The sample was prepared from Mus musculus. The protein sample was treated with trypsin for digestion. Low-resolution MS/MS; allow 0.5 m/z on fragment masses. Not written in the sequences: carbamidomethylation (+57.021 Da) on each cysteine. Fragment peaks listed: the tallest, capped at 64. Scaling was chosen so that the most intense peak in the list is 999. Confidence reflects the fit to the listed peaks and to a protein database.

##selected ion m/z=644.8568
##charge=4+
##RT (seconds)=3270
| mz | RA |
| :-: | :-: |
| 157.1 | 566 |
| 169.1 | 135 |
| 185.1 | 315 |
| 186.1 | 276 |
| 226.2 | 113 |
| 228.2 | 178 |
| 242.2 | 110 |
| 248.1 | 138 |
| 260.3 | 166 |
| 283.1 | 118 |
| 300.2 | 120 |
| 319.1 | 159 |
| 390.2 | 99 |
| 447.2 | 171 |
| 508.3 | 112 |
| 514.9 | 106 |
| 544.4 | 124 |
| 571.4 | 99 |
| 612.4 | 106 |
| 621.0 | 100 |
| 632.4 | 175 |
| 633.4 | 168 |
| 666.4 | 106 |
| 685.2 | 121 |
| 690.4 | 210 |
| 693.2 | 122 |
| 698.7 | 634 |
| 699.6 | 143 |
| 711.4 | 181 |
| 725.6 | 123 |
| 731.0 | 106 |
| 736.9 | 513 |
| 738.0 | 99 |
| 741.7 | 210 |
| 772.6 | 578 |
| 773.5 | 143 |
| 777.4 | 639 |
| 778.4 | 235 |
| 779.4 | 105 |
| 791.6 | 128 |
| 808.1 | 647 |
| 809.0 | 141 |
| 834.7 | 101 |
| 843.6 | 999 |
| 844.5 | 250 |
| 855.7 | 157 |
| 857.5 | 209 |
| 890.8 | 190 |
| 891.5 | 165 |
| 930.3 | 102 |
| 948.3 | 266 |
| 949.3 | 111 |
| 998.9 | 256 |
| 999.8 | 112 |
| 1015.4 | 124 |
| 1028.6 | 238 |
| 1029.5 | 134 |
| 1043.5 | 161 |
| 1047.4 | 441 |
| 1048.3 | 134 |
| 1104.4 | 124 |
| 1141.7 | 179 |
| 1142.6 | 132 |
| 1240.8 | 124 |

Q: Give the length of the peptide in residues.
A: It contains 24 residues.

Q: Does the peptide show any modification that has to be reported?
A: None.

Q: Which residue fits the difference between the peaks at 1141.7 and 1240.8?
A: They sit 99.1 apart, and that matches valine (V) (residue mass 99.1).

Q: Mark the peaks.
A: 260.3 -> y2 +LK | 632.4 -> y5 +NEE | 857.5 -> y7 +PK | 1028.6 -> y9 +GN | 514.9 -> y9^2 | 1141.7 -> y10 +L | 1240.8 -> y11 +V | 621.0 -> y11^2 | 685.2 -> y12^2 +K | 741.7 -> y13^2 +L | 855.7 -> y15^2 +EV | 948.3 -> y17^2 +NA | 998.9 -> y18^2 +T | 666.4 -> y18^3 | 1047.4 -> y19^2 +P | 698.7 -> y19^3 | 1104.4 -> y20^2 +N | 736.9 -> y20^3 | 185.1 -> b2 +AL | 242.2 -> b3 +G | 157.1 -> a2 | 1029.5 -> y9 M+1 | 1142.6 -> y10 M+1

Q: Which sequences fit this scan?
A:
  ALGQNPTNAEVLKVLGNPKNEELK (confidence 99%)

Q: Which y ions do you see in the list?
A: y2, y5, y7, y9, y10, y11, y12, y13, y15, y17, y18, y19 and y20.

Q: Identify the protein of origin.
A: Myosin light chain 6B (Myl6b, Q8CI43), residues 94 to 117.

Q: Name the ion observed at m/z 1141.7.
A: For m/z 1141.7, the assignment is y10: the last 10 residues (LGNPKNEELK), charge 1+.

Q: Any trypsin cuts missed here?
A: 2; cleavage was missed after K13 and K19.